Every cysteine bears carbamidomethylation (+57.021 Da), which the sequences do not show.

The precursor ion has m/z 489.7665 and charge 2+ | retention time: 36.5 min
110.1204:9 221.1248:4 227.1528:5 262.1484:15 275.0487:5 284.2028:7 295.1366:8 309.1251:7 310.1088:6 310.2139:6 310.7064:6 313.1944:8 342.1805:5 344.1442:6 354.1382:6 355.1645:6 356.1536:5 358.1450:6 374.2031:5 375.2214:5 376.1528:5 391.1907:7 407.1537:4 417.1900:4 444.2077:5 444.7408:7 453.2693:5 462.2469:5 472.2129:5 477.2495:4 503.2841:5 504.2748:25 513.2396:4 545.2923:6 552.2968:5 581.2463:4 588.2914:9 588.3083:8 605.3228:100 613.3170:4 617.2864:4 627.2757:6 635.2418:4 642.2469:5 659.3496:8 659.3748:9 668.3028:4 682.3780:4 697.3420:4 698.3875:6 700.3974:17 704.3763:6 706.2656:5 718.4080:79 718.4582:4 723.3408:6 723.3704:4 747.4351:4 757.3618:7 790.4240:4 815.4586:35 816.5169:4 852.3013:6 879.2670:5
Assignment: YPLTLESR (confident, 99%)
Formula: C44H71N11O14
Calculated monoisotopic mass: 977.5182 Da
Precursor mass error: +0.3 ppm
Backbone bonds with an ion: 6 of 7
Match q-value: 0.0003
Observed mass: 977.518 Da
Interpreted peaks:
mz,ion
605.3228,y5
718.4080,y6
815.4586,y7
504.2748,y4
700.3974,y6-H2O
262.1484,y2
588.2914,y5-NH3
391.1907,y3
374.2031,b3

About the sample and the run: The proteins were cleaved with trypsin. Acquisition was done on timsTOF Pro.